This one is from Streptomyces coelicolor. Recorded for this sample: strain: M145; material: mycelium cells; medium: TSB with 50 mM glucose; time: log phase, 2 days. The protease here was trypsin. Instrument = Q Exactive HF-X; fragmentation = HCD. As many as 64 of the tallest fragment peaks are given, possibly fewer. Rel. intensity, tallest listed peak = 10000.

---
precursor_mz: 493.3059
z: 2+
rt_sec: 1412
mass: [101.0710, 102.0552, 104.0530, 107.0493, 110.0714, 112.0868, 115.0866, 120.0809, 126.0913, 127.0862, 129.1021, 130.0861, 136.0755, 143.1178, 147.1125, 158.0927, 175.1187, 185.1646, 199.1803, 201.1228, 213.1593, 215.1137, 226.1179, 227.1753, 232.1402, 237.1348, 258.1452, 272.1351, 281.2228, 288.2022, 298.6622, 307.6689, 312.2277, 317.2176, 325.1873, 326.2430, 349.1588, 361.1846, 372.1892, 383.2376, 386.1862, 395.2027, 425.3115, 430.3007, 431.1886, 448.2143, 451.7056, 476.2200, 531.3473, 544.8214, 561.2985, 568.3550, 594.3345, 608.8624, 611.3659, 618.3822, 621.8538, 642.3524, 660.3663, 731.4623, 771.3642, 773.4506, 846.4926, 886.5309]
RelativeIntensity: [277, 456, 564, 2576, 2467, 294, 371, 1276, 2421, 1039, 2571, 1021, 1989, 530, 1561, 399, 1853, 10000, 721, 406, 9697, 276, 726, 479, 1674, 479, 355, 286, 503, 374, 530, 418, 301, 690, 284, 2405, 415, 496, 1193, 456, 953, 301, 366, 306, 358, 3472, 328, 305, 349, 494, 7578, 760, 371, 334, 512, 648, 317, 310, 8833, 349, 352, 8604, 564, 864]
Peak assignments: y(1) +R 175.1187; y(2) +G 232.1402; y(3) +E 361.1846; y(4) +S 448.2143; y(5) +L 561.2985; y(6) +V 660.3663; y(7) +I 773.4506; y(8) +L 886.5309; b(2) +VL 213.1593; b(3) +I 326.2430; b(4) +V 425.3115; y(1)-NH3 158.0927; y(2)-NH3 215.1137; y(4)-NH3 431.1886; y(6)-H2O 642.3524; a(2) 185.1646; internal LI-CO 199.1803; internal LS 201.1228; internal LI 227.1753; imm. E 102.0552; imm. R-NH3 112.0868
First choice: VLIVLSEGR
ID confidence: 99%
Modified residues: none
Calculated mass: 984.5968 Da
From protein: Adenosylhomocysteinase (ahcY, Q9KZM1)
Protein positions: 388-396
Species: Streptomyces coelicolor
Residues the ladder does not order: none